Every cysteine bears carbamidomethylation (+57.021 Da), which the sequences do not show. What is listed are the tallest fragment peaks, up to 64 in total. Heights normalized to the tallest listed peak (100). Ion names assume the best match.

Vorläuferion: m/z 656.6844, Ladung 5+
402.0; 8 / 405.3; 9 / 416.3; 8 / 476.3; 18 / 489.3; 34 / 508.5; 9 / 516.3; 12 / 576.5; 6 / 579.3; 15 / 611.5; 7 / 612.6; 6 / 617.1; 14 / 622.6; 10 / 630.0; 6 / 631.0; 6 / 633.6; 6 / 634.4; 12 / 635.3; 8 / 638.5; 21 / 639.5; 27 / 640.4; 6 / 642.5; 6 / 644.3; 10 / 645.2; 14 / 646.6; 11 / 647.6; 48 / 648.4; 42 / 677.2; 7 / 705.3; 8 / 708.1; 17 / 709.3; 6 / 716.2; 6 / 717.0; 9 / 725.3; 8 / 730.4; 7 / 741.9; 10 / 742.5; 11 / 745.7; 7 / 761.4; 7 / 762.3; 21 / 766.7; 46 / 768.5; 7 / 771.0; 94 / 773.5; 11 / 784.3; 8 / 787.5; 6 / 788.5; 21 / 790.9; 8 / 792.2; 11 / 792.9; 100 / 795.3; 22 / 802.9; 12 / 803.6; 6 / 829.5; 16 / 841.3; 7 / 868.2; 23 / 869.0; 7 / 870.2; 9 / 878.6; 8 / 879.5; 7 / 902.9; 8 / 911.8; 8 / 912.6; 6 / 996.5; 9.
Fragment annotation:
579.3	y15+++
617.1	y16+++
647.6	y6 or b11++
773.5	b13++
868.2	y15++
Proposed peptide: LSDMEHEHEGEHNPDYDHEAFLGKDEAK
Match confidence: 90%
Modifications: none | Chemical formula: C139H199N39O52S | Calculated monoisotopic mass: 3278.3847 Da | Backbone bonds with an ion: 2 of 27

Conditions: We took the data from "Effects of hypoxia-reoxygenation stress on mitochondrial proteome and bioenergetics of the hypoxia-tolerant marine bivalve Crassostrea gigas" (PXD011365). Sample source (organism): Magallana gigas. The protein sample was treated with trypsin for digestion. Expect fragment mass errors of up to 0.5 m/z.